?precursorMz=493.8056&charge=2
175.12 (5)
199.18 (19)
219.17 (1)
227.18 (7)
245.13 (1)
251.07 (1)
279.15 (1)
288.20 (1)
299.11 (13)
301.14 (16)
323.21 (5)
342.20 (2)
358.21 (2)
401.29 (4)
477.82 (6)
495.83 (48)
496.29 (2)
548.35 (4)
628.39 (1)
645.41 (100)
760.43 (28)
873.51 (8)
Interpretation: ILDPFIIR (almost certain)
Mods: none | Chemical formula: C48H79N11O11 | Calculated mass: 985.5961 Da | Share of listed intensity explained: 68% | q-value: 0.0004 | Stretches of unproven order: none
Labelled peaks: y5 (645.41) | y6 (760.43) | a2 (199.18) | y7 (873.51) | b2 (227.18) | y5++ (323.21) | y1 (175.12) | y4 (548.35) | y3 (401.29) | internal PFI (358.21) | b3 (342.20) | y5-NH3 (628.39) | internal PF (245.13) | y2 (288.20)

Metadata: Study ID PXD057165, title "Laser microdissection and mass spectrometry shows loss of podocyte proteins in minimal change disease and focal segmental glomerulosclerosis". The sample originates from Homo sapiens. The protease used was trypsin. Note that the instrument was Q Exactive.